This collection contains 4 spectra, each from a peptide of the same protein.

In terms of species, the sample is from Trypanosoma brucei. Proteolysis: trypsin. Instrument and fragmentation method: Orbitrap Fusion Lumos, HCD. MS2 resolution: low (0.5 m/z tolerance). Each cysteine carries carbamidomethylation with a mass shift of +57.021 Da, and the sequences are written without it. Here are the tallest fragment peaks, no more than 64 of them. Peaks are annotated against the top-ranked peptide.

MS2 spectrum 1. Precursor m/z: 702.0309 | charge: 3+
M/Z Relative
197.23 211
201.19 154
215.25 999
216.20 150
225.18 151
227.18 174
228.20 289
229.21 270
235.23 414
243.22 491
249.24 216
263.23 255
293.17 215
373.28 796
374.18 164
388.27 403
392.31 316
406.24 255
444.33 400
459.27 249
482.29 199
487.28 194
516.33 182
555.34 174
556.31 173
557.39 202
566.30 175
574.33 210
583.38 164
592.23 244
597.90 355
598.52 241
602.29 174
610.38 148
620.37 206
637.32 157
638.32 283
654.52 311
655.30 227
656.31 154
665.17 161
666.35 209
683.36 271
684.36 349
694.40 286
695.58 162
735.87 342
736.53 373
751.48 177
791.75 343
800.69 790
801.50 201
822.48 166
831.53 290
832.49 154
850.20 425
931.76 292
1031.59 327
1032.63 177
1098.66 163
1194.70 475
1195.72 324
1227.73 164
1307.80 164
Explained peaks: 373.28 is y3; 444.33 is y4; 557.39 is y5; 694.40 is y6; 831.53 is y7; 1031.59 is y9; 516.33 is y9²⁺; 1194.70 is y10; 597.90 is y10²⁺; 1307.80 is y11; 654.52 is y11²⁺; 735.87 is y12²⁺; 800.69 is y13²⁺; 850.20 is y14²⁺; 931.76 is y15²⁺; 243.22 is b2; 406.24 is b3; 637.32 is b10²⁺; 225.18 is b2-H2O; 388.27 is b3-H2O; 487.28 is b4-H2O; 215.25 is a2; 374.18 is y3 M+1; 695.58 is y6 M+1; 832.49 is y7 M+1; 1032.63 is y9 M+1; 1195.72 is y10 M+1
Shortlist:
- ELYVEYIYSLHHIAPEK (firm)

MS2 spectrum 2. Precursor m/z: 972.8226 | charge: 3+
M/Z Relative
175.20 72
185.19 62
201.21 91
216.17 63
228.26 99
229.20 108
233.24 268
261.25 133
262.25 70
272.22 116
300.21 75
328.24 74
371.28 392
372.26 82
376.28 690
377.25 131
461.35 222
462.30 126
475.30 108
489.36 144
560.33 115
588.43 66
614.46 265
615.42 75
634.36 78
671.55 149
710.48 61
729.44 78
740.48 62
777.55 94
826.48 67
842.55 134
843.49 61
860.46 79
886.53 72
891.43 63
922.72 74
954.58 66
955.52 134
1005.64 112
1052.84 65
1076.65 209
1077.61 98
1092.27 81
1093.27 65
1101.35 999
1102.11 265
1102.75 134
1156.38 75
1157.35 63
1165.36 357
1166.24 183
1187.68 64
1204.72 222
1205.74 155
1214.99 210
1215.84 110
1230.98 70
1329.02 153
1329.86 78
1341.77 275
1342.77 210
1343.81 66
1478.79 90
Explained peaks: 175.20 is y1; 272.22 is y2; 371.28 is y3; 614.46 is y5; 729.44 is y6; 842.55 is y7; 1005.64 is y8; 1076.65 is y9; 1204.72 is y10; 1341.77 is y11; 671.55 is y11²⁺; 1478.79 is y12; 922.72 is y15²⁺; 1052.84 is y17²⁺; 1101.35 is y18²⁺; 1165.36 is y19²⁺; 1214.99 is y20²⁺; 1329.02 is y22²⁺; 886.53 is y22³⁺; 261.25 is b2; 376.28 is b3; 489.36 is b4; 588.43 is b5; 1187.68 is y10-NH3; 1092.27 is y18-H2O²⁺; 1156.38 is y19-H2O²⁺; 233.24 is a2; 461.35 is a4; 372.26 is y3 M+1; 377.25 is b3 M+1; 615.42 is y5 M+1; 843.49 is y7 M+1; 1077.61 is y9 M+1; 1205.74 is y10 M+1; 1342.77 is y11 M+1
Shortlist:
- FIDIVKPMEYTTHHQAYLDQDVPR (firm)

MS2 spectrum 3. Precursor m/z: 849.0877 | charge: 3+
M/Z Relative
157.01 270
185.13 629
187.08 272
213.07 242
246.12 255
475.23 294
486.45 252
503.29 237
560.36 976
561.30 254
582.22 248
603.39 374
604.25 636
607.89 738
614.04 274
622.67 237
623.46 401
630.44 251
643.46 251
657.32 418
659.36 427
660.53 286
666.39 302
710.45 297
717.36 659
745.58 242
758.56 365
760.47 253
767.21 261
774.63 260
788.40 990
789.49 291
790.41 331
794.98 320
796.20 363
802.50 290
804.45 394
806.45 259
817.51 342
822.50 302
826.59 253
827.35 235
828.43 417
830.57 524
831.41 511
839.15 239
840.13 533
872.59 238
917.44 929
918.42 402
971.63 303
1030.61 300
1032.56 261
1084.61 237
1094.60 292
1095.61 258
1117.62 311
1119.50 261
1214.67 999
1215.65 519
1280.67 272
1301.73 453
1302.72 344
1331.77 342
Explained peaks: 475.23 is y4; 604.25 is y5; 717.36 is y6; 788.40 is y7; 917.44 is y8; 1030.61 is y9; 1117.62 is y10; 1214.67 is y11; 607.89 is y11²⁺; 1301.73 is y12; 213.07 is b2; 486.45 is b8²⁺; 1084.61 is b9; 622.67 is b10²⁺; 1331.77 is b11; 666.39 is b11²⁺; 758.56 is b13²⁺; 971.63 is b17²⁺; 710.45 is b6-NH3; 185.13 is a2; 789.49 is y7 M+1; 918.42 is y8 M+1; 1215.65 is y11 M+1; 1302.72 is y12 M+1
Shortlist:
- IVKKEEEDICSPSLEALEENGR (firm)

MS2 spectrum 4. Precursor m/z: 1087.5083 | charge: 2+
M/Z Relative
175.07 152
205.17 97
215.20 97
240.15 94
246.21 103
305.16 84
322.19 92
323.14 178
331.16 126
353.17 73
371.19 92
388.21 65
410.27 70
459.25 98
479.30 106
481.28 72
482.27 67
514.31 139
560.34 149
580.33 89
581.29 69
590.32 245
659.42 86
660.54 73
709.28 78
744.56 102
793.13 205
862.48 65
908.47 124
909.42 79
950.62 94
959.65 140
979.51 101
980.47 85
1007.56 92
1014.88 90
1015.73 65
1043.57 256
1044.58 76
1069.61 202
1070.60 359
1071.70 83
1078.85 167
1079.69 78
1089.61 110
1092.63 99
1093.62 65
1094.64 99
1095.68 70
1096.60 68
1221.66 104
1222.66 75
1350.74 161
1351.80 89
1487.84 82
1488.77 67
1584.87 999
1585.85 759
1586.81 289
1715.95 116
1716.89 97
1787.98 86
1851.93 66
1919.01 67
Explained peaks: 175.07 is y1; 322.19 is y2; 580.33 is y4; 709.28 is y5; 908.47 is y7; 979.51 is y8; 1092.63 is y9; 1221.66 is y10; 1350.74 is y11; 1487.84 is y12; 744.56 is y12²⁺; 1584.87 is y13; 793.13 is y13²⁺; 1715.95 is y14; 959.65 is y16²⁺; 388.21 is b3; 459.25 is b4; 590.32 is b5; 862.48 is b15²⁺; 305.16 is y2-NH3; 950.62 is y16-H2O²⁺; 240.15 is b2-NH3; 371.19 is b3-NH3; 659.42 is a6; 1078.85 is precursor-H2O²⁺; 909.42 is y7 M+1; 1093.62 is y9 M+1; 1222.66 is y10 M+1; 1351.80 is y11 M+1; 1488.77 is y12 M+1; 1585.85 is y13 M+1; 1716.89 is y14 M+1
Shortlist:
- KQMAMPHEELAAQEEEFR (firm)

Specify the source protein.
Paraflagellar rod protein (Tb03.5L5.480, Q580U4).